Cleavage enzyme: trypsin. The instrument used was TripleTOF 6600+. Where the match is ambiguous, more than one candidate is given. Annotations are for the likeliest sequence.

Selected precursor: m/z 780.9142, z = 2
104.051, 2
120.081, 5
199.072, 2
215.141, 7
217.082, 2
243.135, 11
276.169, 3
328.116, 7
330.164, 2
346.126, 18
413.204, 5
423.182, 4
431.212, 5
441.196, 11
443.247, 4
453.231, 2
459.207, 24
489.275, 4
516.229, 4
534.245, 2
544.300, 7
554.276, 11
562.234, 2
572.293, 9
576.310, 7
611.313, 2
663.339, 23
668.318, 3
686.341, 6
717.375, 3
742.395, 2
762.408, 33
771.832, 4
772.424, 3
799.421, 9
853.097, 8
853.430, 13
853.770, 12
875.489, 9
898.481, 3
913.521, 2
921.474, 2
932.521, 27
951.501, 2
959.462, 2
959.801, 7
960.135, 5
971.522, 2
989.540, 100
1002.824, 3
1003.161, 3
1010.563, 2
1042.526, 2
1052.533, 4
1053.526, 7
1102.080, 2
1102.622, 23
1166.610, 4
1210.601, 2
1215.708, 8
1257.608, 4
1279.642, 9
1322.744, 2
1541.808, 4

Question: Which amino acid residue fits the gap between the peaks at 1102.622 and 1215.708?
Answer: Difference 113.086, in line with leucine or isoleucine (L/I) (residue mass 113.084).

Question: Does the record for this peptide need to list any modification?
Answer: No modification to report.

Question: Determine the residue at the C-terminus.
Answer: It is arginine (R).

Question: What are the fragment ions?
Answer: 276.169 -> y2 +TR | 489.275 -> y4 +NV | 576.310 -> y5 +S | 663.339 -> y6 +S | 762.408 -> y7 +V | 875.489 -> y8 +I | 932.521 -> y9 +G | 989.540 -> y10 +G | 1102.622 -> y11 +L | 1215.708 -> y12 +L | 217.082 -> b2 +ES | 346.126 -> b3 +E | 459.207 -> b4 +L | 572.293 -> b5 +L | 686.341 -> b7 +GG | 799.421 -> b8 +I | 898.481 -> b9 +V | 971.522 -> y10-H2O | 199.072 -> b2-H2O | 328.116 -> b3-H2O | 441.196 -> b4-H2O | 554.276 -> b5-H2O | 611.313 -> b6-H2O | 668.318 -> b7-H2O | 431.212 -> a4 | 544.300 -> a5 | 215.141 -> int. EL-CO | 243.135 -> int. EL | 330.164 -> int. SEL | 443.247 -> int. SELL

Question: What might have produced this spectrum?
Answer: ESELLGGIVSSNVTR, 0.99

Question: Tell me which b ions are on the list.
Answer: b2, b3, b4, b5, b7, b8 and b9.

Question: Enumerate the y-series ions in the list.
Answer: y2, y4, y5, y6, y7, y8, y9, y10, y11 and y12.

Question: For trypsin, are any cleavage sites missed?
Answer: The peptide contains none.

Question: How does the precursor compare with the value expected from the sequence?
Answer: Against the calculated m/z of 780.9150, the error is -1.1 ppm.